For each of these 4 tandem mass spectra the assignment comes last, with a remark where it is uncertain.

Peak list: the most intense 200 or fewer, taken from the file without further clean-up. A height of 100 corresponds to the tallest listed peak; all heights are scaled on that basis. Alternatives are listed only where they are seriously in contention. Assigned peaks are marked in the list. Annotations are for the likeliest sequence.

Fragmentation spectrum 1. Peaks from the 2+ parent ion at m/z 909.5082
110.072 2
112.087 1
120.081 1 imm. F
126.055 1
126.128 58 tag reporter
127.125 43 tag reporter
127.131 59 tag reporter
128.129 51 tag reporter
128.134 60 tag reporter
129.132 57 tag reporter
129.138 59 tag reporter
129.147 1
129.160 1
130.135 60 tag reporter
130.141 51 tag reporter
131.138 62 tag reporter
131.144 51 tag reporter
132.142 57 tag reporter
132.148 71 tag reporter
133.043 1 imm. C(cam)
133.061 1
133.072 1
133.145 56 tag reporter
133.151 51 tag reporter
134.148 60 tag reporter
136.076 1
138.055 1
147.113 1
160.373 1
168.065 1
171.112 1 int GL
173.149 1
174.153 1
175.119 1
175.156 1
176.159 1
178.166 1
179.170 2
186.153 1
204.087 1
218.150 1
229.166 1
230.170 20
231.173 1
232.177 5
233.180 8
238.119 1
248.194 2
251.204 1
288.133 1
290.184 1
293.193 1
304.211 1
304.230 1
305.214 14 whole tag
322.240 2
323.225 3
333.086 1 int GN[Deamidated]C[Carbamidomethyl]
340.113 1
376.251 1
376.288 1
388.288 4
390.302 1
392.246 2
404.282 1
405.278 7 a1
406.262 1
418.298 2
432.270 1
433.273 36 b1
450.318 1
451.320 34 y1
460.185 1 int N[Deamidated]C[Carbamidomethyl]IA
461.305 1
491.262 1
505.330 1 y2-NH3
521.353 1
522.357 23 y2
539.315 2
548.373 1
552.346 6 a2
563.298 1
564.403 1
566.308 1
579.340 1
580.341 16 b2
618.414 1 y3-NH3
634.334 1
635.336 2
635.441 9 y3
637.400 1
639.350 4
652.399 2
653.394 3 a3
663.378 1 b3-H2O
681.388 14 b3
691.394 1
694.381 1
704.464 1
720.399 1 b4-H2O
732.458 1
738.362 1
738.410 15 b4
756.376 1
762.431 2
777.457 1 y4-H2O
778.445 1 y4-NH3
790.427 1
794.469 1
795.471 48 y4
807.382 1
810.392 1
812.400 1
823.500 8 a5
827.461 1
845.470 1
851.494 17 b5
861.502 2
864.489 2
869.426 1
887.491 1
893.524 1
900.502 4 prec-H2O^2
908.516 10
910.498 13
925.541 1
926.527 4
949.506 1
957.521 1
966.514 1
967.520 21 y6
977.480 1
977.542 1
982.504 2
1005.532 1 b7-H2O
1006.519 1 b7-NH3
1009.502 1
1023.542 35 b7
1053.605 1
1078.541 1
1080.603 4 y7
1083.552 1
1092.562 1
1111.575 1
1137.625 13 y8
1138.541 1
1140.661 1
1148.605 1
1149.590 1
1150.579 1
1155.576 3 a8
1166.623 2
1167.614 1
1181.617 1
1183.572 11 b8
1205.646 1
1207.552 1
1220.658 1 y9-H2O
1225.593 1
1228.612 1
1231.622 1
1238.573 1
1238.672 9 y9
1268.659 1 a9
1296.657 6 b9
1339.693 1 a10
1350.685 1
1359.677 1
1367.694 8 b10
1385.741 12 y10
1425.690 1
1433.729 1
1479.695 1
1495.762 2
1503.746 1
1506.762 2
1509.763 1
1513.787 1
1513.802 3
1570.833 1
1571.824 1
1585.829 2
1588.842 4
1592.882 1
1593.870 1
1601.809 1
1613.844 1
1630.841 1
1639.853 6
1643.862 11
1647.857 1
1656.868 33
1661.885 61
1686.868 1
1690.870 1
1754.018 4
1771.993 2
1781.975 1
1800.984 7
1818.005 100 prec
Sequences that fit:
1) [TMTpro]-QFTGLGN[Deamidated]C[Carbamidomethyl]IAK[TMTpro] (prob. 0.99)
Precursor mass error: +0.9 ppm
Cleavages seen: 9 of 10
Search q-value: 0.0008

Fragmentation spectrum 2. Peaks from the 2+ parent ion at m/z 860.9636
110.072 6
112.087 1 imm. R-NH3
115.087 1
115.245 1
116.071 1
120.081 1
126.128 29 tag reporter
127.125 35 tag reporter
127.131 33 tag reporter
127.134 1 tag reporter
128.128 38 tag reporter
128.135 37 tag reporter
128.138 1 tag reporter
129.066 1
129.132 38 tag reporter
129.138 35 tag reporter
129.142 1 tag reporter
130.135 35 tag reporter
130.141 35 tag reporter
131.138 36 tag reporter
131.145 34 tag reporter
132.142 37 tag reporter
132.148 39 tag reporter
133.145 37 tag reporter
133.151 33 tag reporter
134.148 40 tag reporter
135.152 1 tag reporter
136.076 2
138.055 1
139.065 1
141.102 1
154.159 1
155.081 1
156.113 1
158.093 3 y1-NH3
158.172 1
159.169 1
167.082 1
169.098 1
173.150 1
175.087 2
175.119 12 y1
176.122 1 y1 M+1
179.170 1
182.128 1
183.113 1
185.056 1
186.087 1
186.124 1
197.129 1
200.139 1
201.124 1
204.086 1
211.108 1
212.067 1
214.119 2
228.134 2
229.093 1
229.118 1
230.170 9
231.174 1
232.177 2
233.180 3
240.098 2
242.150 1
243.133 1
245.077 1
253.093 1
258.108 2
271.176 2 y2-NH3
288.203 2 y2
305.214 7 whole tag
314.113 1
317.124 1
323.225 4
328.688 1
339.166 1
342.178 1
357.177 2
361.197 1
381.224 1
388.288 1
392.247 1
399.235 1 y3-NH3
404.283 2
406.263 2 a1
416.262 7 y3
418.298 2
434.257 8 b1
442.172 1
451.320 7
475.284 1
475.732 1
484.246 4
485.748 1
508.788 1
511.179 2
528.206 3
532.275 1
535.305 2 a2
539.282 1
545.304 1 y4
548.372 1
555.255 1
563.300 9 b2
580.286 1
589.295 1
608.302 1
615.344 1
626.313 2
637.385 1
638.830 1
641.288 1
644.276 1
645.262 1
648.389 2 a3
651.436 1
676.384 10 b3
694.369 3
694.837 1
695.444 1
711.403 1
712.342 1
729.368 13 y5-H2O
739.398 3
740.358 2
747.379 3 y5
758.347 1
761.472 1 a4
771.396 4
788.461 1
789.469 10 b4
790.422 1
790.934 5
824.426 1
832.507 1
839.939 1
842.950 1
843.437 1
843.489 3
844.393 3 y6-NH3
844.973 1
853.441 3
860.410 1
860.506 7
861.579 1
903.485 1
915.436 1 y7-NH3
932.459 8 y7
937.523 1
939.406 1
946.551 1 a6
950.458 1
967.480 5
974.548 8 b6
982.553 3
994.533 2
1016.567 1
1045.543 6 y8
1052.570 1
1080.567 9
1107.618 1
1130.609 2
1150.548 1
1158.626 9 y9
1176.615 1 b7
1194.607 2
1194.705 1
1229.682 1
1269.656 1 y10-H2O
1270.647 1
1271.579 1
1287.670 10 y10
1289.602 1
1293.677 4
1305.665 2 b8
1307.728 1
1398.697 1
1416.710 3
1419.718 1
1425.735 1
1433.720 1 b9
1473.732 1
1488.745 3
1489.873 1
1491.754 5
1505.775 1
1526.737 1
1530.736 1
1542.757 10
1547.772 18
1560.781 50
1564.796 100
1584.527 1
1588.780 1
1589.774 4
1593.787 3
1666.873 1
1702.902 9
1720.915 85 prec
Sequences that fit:
1) [TMTpro]-EELIANW[Oxidation]EQIR (prob. 0.90)
Precursor mass error: +0.6 ppm
Cleavages seen: 9 of 10
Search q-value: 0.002

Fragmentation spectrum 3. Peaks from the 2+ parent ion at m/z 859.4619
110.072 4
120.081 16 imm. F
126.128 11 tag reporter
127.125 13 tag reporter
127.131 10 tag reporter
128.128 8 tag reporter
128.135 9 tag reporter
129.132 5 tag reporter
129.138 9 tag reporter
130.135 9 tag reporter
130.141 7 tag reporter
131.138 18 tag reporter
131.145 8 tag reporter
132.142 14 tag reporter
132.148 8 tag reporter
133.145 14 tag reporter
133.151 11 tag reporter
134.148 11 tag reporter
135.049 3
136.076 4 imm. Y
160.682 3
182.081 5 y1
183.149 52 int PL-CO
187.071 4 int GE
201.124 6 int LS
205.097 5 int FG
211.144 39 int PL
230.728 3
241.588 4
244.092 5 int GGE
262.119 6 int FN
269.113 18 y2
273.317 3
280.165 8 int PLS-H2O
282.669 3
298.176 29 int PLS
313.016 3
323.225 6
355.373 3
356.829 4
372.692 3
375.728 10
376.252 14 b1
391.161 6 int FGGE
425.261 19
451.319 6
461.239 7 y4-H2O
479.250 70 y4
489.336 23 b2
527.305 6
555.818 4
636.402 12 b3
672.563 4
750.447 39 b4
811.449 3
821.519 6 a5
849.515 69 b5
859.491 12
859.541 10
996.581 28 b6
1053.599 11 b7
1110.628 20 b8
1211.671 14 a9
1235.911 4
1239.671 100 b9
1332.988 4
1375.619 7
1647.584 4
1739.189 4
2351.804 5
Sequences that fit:
1) [TMTpro]-AIFNVFGGEPLSY (prob. 0.99)
Precursor mass error: +2.6 ppm
Cleavages seen: 11 of 12
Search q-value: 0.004

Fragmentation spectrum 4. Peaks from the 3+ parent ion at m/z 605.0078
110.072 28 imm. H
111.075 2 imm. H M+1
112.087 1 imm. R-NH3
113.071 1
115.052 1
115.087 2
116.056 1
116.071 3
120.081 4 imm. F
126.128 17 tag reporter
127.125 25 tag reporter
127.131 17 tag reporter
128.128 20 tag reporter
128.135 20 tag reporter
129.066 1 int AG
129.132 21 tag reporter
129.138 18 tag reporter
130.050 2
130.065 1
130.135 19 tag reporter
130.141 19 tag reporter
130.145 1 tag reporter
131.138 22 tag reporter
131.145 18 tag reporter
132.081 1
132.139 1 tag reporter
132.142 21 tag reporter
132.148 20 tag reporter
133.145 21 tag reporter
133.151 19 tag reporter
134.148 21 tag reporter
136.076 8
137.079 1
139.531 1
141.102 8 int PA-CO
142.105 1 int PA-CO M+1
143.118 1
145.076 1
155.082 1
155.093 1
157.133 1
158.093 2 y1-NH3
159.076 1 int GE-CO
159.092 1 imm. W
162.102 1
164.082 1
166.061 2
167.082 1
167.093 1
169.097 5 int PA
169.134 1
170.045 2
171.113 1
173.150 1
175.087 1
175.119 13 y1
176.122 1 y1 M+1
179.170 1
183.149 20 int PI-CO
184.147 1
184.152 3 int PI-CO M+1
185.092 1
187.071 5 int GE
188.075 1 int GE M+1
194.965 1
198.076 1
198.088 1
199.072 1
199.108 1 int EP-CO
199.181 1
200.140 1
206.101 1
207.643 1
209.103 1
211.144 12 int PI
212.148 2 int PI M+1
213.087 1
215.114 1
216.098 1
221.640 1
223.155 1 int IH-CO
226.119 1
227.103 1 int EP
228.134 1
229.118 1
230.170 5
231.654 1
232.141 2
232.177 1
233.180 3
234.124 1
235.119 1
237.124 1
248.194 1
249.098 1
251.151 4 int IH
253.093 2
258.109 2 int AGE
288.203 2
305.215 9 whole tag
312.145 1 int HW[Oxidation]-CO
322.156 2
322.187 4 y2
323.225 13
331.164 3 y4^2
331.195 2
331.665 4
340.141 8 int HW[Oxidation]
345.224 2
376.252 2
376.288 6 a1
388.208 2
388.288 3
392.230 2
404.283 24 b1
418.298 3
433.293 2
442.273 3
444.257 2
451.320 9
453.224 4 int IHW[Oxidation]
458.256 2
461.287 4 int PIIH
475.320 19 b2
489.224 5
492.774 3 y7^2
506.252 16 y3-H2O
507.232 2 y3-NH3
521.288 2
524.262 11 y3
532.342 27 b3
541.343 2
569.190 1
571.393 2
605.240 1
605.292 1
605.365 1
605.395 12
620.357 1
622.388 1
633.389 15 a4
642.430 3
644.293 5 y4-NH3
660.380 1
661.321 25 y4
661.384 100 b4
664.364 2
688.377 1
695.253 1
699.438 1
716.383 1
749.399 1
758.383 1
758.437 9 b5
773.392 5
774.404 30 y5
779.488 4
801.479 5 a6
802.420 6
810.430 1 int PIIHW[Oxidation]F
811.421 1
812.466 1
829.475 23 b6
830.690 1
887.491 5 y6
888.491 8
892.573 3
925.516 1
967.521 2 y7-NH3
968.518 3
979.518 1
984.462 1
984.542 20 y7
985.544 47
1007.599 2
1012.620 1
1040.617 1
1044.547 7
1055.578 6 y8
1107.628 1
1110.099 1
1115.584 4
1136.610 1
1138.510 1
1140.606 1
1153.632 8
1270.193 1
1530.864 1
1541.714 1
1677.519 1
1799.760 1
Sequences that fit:
1) [TMTpro]-VAGEPAPIIHW[Oxidation]FR (prob. 0.75)
2) something else (prob. 0.25)

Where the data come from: This one is from Python bivittatus. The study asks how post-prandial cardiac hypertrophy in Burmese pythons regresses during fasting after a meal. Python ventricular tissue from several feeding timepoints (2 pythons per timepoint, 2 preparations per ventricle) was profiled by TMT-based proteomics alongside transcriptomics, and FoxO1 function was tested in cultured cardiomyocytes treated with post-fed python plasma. Proteolytic enzyme: trypsin. Measured on Q Exactive HF-X. Fragments with a clear isotope pattern were recalculated as singly charged ions.